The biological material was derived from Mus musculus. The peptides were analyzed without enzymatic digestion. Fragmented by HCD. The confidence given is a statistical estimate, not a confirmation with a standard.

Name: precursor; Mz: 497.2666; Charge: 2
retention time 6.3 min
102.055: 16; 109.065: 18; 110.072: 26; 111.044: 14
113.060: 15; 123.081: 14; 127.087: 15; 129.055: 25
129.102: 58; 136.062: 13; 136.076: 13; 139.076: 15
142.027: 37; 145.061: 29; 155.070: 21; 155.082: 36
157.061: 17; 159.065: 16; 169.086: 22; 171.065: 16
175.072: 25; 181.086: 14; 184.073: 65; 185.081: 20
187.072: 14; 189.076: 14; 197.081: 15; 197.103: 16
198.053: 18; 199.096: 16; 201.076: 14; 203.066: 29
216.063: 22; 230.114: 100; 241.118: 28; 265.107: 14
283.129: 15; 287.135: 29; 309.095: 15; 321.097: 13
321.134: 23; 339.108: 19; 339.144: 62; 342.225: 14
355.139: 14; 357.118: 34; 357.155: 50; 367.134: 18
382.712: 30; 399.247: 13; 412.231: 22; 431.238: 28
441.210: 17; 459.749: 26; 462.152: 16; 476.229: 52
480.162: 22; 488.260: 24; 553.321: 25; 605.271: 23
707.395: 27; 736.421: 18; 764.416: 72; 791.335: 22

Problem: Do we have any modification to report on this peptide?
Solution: No, none.

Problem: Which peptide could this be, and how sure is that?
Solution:
1) GRKGPGPGGPGG (0.99)

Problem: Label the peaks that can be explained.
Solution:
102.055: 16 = ?; 109.065: 18 = ?; 110.072: 26 = ?; 111.044: 14 = ?
113.060: 15 = ?; 123.081: 14 = ?; 127.087: 15 = ?; 129.055: 25 = ?
129.102: 58 = ?; 136.062: 13 = ?; 136.076: 13 = ?; 139.076: 15 = ?
142.027: 37 = ?; 145.061: 29 = ?; 155.070: 21 = ?; 155.082: 36 = ?
157.061: 17 = ?; 159.065: 16 = ?; 169.086: 22 = ?; 171.065: 16 = ?
175.072: 25 = ?; 181.086: 14 = ?; 184.073: 65 = ?; 185.081: 20 = ?
187.072: 14 = ?; 189.076: 14 = ?; 197.081: 15 = ?; 197.103: 16 = b2-NH3
198.053: 18 = ?; 199.096: 16 = ?; 201.076: 14 = ?; 203.066: 29 = ?
216.063: 22 = ?; 230.114: 100 = y3; 241.118: 28 = ?; 265.107: 14 = ?
283.129: 15 = ?; 287.135: 29 = y4; 309.095: 15 = ?; 321.097: 13 = ?
321.134: 23 = ?; 339.108: 19 = ?; 339.144: 62 = ?; 342.225: 14 = b3
355.139: 14 = ?; 357.118: 34 = ?; 357.155: 50 = ?; 367.134: 18 = ?
382.712: 30 = b9(2+); 399.247: 13 = b4; 412.231: 22 = ?; 431.238: 28 = b10(2+)
441.210: 17 = y6; 459.749: 26 = b11(2+); 462.152: 16 = ?; 476.229: 52 = ?
480.162: 22 = ?; 488.260: 24 = prec-H2O(2+); 553.321: 25 = b6; 605.271: 23 = ?
707.395: 27 = b8; 736.421: 18 = a9; 764.416: 72 = b9; 791.335: 22 = ?

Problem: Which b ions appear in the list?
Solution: b3, b4, b6, b8, b9, b10 and b11.